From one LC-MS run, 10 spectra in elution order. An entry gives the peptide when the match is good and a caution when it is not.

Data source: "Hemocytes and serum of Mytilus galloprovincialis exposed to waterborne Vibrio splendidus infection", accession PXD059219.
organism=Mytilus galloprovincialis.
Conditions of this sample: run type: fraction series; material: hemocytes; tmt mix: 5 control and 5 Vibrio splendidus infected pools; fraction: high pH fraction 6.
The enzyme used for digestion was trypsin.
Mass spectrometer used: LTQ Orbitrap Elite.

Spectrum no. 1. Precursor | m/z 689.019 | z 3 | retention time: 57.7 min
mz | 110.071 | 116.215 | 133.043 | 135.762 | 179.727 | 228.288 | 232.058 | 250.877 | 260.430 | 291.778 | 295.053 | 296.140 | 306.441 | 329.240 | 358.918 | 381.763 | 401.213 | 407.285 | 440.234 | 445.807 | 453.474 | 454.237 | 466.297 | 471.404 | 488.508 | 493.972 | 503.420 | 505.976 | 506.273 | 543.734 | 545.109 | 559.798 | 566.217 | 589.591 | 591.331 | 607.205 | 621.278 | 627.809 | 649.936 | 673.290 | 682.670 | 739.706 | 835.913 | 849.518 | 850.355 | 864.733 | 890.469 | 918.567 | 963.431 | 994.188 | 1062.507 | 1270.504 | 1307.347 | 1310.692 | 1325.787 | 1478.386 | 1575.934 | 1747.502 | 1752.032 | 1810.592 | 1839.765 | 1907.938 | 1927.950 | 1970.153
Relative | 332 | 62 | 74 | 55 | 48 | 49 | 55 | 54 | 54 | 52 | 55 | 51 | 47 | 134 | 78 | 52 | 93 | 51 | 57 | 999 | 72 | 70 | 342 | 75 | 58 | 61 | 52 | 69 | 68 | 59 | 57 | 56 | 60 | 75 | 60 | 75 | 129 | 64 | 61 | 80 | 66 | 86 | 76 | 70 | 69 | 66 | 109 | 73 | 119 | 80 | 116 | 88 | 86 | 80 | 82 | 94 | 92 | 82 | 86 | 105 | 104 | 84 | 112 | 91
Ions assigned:
621.278	y5+
850.355	y7+
963.431	y8+
1062.507	y9+
329.240	b1+
466.297	b2+
890.469	b6+
401.213	b5-H2O++
110.071	imm(H)
133.043	imm(C(cam))
Peptide candidates:
1. (+229.16)-VHHESAIVLNDATC(+57.02)NR (prob. 90%)

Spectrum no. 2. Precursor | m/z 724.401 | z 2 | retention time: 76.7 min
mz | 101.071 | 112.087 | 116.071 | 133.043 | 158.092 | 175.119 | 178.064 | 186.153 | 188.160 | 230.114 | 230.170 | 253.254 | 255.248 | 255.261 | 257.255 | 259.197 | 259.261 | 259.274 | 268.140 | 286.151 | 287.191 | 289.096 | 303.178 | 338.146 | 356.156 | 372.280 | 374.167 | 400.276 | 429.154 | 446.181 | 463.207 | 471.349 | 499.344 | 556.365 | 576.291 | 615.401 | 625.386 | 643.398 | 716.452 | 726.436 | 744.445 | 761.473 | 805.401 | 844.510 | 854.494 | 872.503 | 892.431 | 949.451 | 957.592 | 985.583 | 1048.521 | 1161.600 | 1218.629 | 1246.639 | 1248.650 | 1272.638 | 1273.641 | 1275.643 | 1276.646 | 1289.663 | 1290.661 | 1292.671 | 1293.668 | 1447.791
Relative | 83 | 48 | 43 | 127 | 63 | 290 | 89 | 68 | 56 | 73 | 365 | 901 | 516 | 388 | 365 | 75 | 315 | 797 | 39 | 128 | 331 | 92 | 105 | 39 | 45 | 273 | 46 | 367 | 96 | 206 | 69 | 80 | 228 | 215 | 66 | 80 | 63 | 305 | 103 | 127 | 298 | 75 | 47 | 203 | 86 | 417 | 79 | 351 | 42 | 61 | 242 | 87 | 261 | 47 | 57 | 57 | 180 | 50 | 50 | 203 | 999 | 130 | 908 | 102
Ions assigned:
175.119	y1+
303.178	y2+
463.207	y3+
576.291	y4+
805.401	y6+
892.431	y7+
949.451	y8+
1048.521	y9+
1161.600	y10+
287.191	b1+
400.276	b2+
499.344	b3+
556.365	b4+
643.398	b5+
744.445	b6+
872.503	b7+
985.583	b8+
158.092	y1-NH3+
286.151	y2-NH3+
446.181	y3-NH3+
625.386	b5-H2O+
726.436	b6-H2O+
854.494	b7-H2O+
259.197	a1+
372.280	a2+
471.349	a3+
615.401	a5+
716.452	a6+
844.510	a7+
957.592	a8+
1447.791	p+
374.167	int(GSTQ)
101.071	imm(Q)
112.087	imm(R-NH3)
133.043	imm(C(cam))
230.170	tag ion
Peptide candidates:
1. (+229.16)-GLVGSTQIC(+57.02)QR (prob. 99%)

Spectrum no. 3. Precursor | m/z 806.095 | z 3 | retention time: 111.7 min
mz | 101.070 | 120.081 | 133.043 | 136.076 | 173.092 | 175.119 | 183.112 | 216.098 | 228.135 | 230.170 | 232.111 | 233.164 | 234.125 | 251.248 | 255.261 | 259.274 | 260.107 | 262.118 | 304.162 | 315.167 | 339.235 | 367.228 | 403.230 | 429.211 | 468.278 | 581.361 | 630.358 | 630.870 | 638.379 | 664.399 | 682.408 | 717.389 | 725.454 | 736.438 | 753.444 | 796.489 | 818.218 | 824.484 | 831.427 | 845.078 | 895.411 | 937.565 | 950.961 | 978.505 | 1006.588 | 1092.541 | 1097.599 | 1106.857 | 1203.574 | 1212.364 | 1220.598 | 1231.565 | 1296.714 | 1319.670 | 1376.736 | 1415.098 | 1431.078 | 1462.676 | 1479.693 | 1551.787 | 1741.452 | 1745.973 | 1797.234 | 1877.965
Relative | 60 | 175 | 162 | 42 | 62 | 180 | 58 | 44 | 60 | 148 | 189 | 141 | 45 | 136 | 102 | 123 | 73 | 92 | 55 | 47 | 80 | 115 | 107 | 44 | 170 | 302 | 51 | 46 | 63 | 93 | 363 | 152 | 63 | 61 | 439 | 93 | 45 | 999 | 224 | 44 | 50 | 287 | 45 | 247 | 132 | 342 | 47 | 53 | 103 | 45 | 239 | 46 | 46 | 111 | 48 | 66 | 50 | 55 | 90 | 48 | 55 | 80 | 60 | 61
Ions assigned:
175.119	y1+
304.162	y2+
403.230	y3+
630.358	y5+
717.389	y6+
831.427	y7+
978.505	y8+
1092.541	y9+
1220.598	y10+
1319.670	y11+
1479.693	y12+
367.228	b1+
468.278	b2+
581.361	b3+
682.408	b4+
753.444	b5+
824.484	b6+
937.565	b7+
1097.599	b8+
1203.574	y10-NH3+
1462.676	y12-NH3+
664.399	b4-H2O+
339.235	a1+
725.454	a5+
796.489	a6+
173.092	int(TA)
216.098	int(SQ)
228.135	int(VQ)
232.111	int(C(+57.02)V-CO)
234.125	int(NF-CO)
260.107	int(C(+57.02)V)
262.118	int(NF)
315.167	int(SQV)
429.211	int(NSQV)
101.070	imm(Q)
120.081	imm(F)
133.043	imm(C(cam))
230.170	tag ion
Peptide candidates:
1. (+229.16)-HTLTAAIC(+57.02)VQNFNSQVVER (prob. 99%)

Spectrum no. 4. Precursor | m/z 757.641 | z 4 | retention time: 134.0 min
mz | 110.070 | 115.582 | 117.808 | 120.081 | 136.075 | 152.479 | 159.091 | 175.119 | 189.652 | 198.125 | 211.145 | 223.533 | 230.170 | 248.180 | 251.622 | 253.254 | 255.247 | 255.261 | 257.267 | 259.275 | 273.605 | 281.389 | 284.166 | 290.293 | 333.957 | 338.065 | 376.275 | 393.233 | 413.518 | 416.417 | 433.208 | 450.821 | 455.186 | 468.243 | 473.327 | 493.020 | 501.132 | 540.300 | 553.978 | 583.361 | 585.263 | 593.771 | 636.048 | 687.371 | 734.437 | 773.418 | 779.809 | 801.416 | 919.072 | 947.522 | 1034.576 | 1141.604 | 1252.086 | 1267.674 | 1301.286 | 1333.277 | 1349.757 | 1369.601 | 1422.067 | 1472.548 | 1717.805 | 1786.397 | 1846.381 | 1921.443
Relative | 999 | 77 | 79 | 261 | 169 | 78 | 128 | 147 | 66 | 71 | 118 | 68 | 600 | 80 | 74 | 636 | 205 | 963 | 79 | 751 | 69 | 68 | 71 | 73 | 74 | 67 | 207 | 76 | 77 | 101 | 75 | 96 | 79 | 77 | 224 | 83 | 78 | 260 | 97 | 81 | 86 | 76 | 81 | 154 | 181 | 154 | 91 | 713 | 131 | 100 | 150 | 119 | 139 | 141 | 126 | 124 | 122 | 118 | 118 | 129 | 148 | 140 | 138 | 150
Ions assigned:
175.119	y1+
433.208	y3+
1034.576	y6+
393.233	b1+
540.300	b2+
687.371	b3+
801.416	b4+
773.418	a4+
455.186	int(PQND)
110.070	imm(H)
120.081	imm(F)
136.075	imm(Y)
230.170	tag ion
Peptide candidates:
1. (+229.16)-YFFNHINTC(+57.02)LPQNDPFK(+229.16)EER (prob. 90%)

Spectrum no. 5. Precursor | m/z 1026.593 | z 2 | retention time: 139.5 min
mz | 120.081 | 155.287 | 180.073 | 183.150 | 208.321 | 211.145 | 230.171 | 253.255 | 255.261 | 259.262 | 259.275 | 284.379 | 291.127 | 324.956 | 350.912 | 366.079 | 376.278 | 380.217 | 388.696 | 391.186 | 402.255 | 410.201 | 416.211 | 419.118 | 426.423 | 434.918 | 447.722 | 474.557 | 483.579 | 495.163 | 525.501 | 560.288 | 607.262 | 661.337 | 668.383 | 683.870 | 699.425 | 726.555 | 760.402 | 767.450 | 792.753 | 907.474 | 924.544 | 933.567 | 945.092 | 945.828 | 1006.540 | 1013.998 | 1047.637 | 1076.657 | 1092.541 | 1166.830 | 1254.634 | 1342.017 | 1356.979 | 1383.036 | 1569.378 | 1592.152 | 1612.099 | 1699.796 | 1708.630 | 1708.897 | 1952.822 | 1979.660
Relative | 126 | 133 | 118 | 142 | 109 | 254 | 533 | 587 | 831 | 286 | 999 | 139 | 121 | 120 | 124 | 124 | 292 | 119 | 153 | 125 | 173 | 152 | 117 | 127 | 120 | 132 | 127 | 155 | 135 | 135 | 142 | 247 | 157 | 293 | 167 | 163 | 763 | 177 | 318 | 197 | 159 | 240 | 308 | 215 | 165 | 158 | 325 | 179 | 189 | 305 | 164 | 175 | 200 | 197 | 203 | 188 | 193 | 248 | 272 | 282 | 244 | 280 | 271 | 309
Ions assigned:
376.278	y1+
933.567	y8+
560.288	b3+
661.337	b4+
760.402	b5+
907.474	b6+
1006.540	b7+
120.081	imm(F)
230.171	tag ion
Peptide candidates:
1. (+229.16)-SQDTVFVIGGVTGSVK(+229.16) (prob. 90%)

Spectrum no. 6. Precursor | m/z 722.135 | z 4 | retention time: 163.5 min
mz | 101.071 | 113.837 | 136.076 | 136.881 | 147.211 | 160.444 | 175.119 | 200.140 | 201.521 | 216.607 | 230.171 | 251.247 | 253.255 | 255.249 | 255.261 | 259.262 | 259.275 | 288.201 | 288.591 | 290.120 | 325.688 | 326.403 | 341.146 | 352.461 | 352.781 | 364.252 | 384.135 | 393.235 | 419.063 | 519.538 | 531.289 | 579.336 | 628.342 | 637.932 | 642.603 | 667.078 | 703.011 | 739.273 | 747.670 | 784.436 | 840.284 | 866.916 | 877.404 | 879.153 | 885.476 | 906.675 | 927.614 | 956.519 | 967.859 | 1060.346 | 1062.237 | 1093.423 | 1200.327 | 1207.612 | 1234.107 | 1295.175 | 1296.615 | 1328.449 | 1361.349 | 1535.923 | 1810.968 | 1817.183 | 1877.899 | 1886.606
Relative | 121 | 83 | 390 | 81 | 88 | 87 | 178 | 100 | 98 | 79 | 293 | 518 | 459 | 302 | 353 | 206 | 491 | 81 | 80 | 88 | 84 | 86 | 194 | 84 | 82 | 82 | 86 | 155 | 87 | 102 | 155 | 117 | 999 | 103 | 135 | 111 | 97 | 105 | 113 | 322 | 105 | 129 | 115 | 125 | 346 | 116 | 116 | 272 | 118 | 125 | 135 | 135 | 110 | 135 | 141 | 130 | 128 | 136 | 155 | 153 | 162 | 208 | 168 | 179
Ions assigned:
175.119	y1+
288.201	y2+
531.289	y4+
628.342	y5+
784.436	y7+
885.476	y8+
956.519	y9+
393.235	b1+
579.336	b3+
866.916	y15-NH3++
341.146	int(PEN)
101.071	imm(Q)
136.076	imm(Y)
230.171	tag ion
Peptide candidates:
1. (+229.16)-YVSAEK(+229.16)LEEYMQATGVPENLR (prob. 90%)

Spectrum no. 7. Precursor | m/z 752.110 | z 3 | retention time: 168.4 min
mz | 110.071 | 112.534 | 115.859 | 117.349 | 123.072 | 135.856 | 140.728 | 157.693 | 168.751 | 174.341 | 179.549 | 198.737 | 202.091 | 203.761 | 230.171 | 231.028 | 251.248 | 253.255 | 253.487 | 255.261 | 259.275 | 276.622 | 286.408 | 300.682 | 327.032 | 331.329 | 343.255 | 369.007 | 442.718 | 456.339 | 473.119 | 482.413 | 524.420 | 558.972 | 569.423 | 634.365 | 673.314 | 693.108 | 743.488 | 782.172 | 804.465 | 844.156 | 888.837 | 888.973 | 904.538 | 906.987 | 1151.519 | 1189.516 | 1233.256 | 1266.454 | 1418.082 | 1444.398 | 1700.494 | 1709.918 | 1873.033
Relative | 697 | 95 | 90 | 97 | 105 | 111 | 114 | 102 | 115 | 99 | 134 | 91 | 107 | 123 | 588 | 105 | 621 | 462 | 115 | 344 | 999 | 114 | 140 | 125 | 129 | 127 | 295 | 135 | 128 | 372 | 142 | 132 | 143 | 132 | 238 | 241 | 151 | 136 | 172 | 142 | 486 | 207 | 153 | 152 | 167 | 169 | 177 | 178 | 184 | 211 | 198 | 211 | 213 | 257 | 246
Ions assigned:
634.365	y3+
804.465	y5+
343.255	b1+
456.339	b2+
569.423	b3+
743.488	b5+
110.071	imm(H)
230.171	tag ion
Peptide candidates:
1. (+229.16)-ILISSLQDTLHGIEEK(+229.16) (prob. 90%)

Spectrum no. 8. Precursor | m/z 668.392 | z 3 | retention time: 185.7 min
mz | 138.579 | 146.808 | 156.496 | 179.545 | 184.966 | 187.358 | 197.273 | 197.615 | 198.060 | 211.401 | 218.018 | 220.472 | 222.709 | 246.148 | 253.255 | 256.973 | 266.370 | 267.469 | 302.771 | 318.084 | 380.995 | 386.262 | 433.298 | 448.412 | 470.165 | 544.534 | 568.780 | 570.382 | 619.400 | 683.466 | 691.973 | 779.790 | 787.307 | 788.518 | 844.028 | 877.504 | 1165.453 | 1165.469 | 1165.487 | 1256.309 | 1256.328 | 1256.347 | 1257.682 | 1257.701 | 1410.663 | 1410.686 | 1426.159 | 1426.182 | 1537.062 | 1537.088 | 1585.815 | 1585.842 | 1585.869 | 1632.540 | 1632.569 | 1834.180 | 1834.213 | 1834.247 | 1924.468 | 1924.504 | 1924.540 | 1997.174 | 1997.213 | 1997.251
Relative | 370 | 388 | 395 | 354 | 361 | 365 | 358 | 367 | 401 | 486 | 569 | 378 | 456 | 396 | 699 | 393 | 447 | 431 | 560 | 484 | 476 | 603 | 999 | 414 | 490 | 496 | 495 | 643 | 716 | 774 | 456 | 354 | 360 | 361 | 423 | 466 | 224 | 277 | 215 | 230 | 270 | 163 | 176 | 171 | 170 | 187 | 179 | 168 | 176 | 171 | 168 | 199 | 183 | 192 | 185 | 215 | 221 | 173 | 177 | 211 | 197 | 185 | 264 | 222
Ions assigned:
433.298	y2+
619.400	y4+
386.262	b2+
570.382	b4+
683.466	b5+
Peptide candidates:
1. (+229.16)-GVLAILDEAC(+57.02)LSVGK(+229.16) (prob. 90%)

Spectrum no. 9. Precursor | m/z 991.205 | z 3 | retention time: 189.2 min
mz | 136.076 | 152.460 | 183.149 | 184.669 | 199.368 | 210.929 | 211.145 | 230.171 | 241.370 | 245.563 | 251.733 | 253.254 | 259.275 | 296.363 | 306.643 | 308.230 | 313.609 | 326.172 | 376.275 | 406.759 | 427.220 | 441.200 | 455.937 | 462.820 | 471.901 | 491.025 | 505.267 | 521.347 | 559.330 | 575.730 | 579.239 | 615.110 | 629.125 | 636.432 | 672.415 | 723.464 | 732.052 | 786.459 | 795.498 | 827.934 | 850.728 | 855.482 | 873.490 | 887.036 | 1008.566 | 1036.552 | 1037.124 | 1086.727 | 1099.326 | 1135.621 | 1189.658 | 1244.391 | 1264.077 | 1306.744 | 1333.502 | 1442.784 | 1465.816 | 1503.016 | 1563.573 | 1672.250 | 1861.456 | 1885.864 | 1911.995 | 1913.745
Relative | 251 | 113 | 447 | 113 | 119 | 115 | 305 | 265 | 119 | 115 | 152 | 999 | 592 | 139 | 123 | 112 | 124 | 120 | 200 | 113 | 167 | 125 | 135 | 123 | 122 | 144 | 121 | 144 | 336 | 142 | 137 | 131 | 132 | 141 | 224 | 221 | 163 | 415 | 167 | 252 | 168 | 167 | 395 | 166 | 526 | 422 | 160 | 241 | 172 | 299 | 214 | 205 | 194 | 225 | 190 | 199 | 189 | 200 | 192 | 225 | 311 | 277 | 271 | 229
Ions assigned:
376.275	y1+
636.432	y3+
723.464	y4+
559.330	b3+
672.415	b4+
786.459	b5+
873.490	b6+
1036.552	b7+
1135.621	b8+
855.482	b6-H2O+
1008.566	a7+
326.172	int(DPL)
427.220	int(TDPL)
136.076	imm(Y)
230.171	tag ion
Peptide candidates:
1. (+229.16)-LSELNSYVPISSSTDPLSESFLK(+229.16) (prob. 90%)

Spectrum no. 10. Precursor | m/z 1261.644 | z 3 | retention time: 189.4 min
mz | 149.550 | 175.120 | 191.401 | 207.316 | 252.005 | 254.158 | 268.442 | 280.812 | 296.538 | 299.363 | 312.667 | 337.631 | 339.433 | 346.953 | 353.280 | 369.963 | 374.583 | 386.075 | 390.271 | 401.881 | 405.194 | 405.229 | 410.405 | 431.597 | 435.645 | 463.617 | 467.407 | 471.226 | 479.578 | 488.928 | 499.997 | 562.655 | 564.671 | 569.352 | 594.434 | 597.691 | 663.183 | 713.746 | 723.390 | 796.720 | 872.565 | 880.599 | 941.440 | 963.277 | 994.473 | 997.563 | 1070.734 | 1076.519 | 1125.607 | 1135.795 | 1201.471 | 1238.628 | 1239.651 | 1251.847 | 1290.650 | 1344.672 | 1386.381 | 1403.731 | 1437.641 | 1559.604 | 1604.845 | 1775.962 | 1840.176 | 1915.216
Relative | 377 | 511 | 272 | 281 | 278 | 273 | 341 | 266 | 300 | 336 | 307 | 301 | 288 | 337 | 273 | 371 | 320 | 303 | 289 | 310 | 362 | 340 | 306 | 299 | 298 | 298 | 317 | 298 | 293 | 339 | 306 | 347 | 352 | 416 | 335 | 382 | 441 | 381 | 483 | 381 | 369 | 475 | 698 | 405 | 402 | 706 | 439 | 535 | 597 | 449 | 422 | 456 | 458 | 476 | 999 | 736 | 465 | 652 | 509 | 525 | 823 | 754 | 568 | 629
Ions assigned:
175.120	y1+
1290.650	y11+
1403.731	y12+
569.352	b3+
997.563	b7+
1125.607	b8+
1239.651	b9+
Peptide candidates:
1. (+229.16)-LPEVNSQQNPQDDSEVAVSIIGHFYAMQPAIR (prob. 60%)